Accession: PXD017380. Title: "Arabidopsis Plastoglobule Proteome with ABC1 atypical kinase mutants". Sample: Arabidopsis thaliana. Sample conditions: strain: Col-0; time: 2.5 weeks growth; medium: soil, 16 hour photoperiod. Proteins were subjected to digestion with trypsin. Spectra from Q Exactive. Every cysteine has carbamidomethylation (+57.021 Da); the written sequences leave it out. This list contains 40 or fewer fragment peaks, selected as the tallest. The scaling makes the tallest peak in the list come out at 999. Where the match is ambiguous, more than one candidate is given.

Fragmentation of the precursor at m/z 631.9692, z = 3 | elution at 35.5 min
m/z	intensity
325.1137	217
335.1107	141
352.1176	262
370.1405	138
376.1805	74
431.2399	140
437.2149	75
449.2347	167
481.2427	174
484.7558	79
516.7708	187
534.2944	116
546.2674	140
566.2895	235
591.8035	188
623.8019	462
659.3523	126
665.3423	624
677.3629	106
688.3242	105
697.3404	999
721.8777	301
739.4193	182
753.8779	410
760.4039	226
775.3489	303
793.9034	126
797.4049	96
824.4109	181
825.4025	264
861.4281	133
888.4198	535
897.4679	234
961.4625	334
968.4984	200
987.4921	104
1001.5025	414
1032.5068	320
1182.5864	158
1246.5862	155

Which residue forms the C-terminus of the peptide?
Lysine, i.e. K.

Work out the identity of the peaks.
- 370.1405: b4-H2O
- 449.2347: y8-CH4SO++
- 481.2427: y8++
- 566.2895: y10++
- 591.8035: y11-CH4SO++
- 623.8019: y11++
- 659.3523: y6-H2O
- 665.3423: y12-CH4SO++
- 677.3629: y6
- 688.3242: y12-H2O++
- 697.3404: y12++
- 721.8777: y13-CH4SO++
- 753.8779: y13++
- 760.4039: y7-CH4SO
- 797.4049: y14++
- 824.4109: y7
- 897.4679: y8-CH4SO
- 961.4625: y8
- 968.4984: y9-CH4SO
- 1032.5068: y9
- 1246.5862: y11

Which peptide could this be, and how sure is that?
- ENGSLFDVAHM(+15.99)CGLSLK	99%